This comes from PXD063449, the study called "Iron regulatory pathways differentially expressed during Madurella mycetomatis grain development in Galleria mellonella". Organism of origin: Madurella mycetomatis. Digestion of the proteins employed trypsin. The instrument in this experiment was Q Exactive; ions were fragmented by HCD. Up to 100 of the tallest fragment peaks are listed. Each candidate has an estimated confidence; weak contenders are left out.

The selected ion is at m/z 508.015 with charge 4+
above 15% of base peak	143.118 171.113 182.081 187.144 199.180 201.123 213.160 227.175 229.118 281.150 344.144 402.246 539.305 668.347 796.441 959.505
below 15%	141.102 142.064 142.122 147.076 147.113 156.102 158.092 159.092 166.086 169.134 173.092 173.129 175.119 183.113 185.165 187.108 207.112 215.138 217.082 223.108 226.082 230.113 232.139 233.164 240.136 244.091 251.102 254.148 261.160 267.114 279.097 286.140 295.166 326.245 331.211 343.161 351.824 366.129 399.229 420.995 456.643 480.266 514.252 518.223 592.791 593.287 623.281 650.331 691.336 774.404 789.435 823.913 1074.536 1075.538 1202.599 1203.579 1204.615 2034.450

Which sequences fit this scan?
TIGIDLDVQDYKEHAVGR (confident, 99%)

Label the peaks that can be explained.
y1-NH3	158.092
y1	175.119
a2	187.144
b2	215.138
y2	232.139
b3-H2O	254.148
internal-GID	286.140
y3	331.211
internal-DVQ	343.161
internal-DLD	344.144
y4	402.246
y5	539.305
y10-H2O^2	592.791
y10-NH3^2	593.287
y6-H2O	650.331
y6	668.347
y7	796.441
y8	959.505
y9	1074.536
y9 13C	1075.538
y10	1202.599

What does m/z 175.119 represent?
For m/z 175.119, the assignment is y1: the last residue (R), charge 1+.

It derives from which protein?
2-isopropylmalate synthase (MMYC01_210657, A0A175VP16), residues 516 to 533.

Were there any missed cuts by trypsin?
Yes, 1; the enzyme did not cut after K12.